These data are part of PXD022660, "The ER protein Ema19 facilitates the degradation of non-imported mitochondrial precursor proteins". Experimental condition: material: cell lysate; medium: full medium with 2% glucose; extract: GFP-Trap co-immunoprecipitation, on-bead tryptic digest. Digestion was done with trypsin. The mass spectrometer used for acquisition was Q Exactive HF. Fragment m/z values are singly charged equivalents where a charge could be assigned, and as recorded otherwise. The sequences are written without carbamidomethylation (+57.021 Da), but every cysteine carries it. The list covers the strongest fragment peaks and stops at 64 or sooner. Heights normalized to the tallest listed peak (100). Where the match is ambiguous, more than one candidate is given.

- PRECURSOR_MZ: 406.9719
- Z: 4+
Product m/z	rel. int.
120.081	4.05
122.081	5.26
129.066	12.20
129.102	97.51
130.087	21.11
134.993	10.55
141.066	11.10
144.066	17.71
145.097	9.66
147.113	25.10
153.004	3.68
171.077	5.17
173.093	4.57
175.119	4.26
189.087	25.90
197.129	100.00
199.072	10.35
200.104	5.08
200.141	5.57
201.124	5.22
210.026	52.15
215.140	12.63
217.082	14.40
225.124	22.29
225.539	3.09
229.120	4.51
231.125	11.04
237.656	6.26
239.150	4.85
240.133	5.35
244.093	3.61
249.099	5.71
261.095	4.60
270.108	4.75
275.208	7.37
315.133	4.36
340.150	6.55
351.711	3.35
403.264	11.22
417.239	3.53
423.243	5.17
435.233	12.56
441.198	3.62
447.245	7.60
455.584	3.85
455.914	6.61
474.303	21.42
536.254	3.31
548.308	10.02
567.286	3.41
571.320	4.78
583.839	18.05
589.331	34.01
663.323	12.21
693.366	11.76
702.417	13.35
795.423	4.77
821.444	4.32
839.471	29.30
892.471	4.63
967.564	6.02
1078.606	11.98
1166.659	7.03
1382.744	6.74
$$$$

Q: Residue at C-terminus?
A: Lysine, written K.

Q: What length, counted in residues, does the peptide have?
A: 15 residues long.

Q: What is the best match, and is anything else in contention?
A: ELDTAQKHIDAGAKK
ID confidence: 99%

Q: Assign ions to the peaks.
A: y1 = 147.113, y2 = 275.208, y4 = 403.264, y5 = 474.303, y5++ = 237.656, y6 = 589.331, y7 = 702.417, y7++ = 351.711, y8 = 839.471, y9 = 967.564, y10++ = 548.308, y11 = 1166.659, y11++ = 583.839, y12+++ = 423.243, y13 = 1382.744, y1-H2O = 129.102, y1-NH3 = 130.087, y6-H2O = 571.320, y10-NH3 = 1078.606, b2-H2O = 225.124, b3-H2O = 340.150, b4-H2O = 441.198, b10-H2O++ = 567.286, a2 = 215.140, internal AGA = 200.104, internal DAG = 244.093

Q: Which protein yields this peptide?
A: Glyceraldehyde-3-phosphate dehydrogenase 1 (TDH1, P00360, Saccharomyces cerevisiae), residues 102 to 116; the same sequence is also encoded elsewhere (other genes: 2).